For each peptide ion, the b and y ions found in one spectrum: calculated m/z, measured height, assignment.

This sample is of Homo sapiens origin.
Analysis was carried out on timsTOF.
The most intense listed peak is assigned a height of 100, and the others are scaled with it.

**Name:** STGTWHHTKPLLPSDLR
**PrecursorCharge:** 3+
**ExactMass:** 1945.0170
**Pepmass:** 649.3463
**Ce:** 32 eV
mz, Height, ion
288.203, 71, y2
294.161, 57, y5 2+
347.156, 30, b4
455.771, 69, y8 2+
518.752, 40, b9 2+
519.819, 30, y9 2+
567.278, 57, b10 2+
587.315, 83, y5
638.872, 70, y11 2+
680.362, 74, b12 2+
700.399, 48, y6
707.402, 39, y12 2+
800.441, 58, y13 2+
807.353, 47, b7
813.483, 52, y7
829.918, 41, b15 2+
850.965, 55, y14 2+
879.476, 65, y15 2+
908.401, 26, b8
910.536, 70, y8
1036.496, 100, b9
END

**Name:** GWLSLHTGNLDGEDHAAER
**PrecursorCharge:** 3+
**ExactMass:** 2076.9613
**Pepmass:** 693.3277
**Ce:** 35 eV
mz, Height, ion
244.108, 30, b2
292.151, 99, y5 2+
357.192, 44, b3
375.199, 39, y3
442.696, 100, y8 2+
444.224, 48, b4
446.236, 47, y4
583.295, 74, y5
626.309, 7, b12 2+
642.284, 49, y12 2+
692.808, 54, y13 2+
694.367, 63, b6
698.322, 53, y6
748.344, 60, b14 2+
761.337, 48, y14 2+
795.415, 26, b7
816.874, 43, b15 2+
817.880, 20, y15 2+
827.364, 27, y7
852.392, 57, b16 2+
852.436, 7, b8
861.396, 72, y16 2+
884.386, 52, y8
887.911, 67, b17 2+
917.938, 73, y17 2+
966.479, 32, b9
999.413, 51, y9
1112.497, 39, y10
1194.590, 6, b11
1380.654, 24, b13
END

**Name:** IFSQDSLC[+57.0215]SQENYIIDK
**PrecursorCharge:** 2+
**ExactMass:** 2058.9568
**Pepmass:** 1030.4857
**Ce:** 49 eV
mz, Height, ion
262.140, 73, y2
375.224, 36, y3
488.308, 56, y4
591.277, 49, b5
765.414, 39, y6
791.393, 100, b7
894.457, 78, y7
1109.547, 38, y9
1269.578, 58, y10
1469.694, 70, y12
1584.721, 42, y13
END

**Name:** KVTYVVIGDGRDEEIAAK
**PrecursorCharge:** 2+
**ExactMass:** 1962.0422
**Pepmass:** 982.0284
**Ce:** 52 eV
mz, Height, ion
289.187, 65, y3
329.218, 100, b3
402.271, 43, y4
492.282, 48, b4
531.314, 66, y5
591.350, 68, b5
660.356, 72, y6
690.419, 35, b6
803.503, 25, b7
975.551, 87, b9
988.506, 54, y9
1103.533, 39, y10
1160.554, 43, y11
END